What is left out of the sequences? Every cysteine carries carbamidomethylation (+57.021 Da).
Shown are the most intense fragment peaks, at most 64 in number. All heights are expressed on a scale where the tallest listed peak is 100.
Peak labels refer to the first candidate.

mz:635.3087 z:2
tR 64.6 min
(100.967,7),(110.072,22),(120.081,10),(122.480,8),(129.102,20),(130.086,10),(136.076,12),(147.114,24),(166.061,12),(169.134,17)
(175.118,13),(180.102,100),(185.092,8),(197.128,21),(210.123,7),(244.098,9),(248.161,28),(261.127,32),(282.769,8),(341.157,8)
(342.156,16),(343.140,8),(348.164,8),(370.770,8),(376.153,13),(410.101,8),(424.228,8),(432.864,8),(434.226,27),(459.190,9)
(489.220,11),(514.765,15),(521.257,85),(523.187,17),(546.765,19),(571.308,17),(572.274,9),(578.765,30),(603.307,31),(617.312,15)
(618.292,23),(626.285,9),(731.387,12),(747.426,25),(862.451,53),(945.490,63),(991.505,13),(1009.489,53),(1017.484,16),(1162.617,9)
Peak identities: 129.10 -> y1-H2O, 130.09 -> y1-NH3, 147.11 -> y1, 197.13 -> b2-CH4SO, 248.16 -> y2, 261.13 -> b2, 376.15 -> M[+15.9949]DI internal, 434.23 -> y4, 459.19 -> b4-CH4SO, 521.26 -> y5, 523.19 -> b4, 546.77 -> y10-CH4SO^2, 572.27 -> b5-CH4SO, 578.77 -> y10^2, 603.31 -> prec-CH4SO^2, 617.31 -> y6-NH3, 747.43 -> y7, 862.45 -> y8, 945.49 -> y9-CH4SO, 1009.49 -> y9
Likeliest peptide: LM[+15.9949]M[+15.9949]DIISGETK
Assignment confidence: near certain
Close rivals: none
Molecular formula: C52H92N12O20S2; Calculated monoisotopic mass: 1268.5992 Da; Mass error: +2.8 ppm; Backbone bonds with an ion: 8 of 10; Source protein: Small ribosomal subunit protein mS29 (RSM23, Q01163); Taxon: Saccharomyces cerevisiae; Observed mass: 1268.603 Da; Residues whose order the peaks leave open: G8-E9

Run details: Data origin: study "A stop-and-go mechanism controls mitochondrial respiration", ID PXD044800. The sample was taken from Saccharomyces cerevisiae. Recorded for this sample: material: mitochondria. The peptides result from digestion with trypsin. The data come from Orbitrap Exploris 480.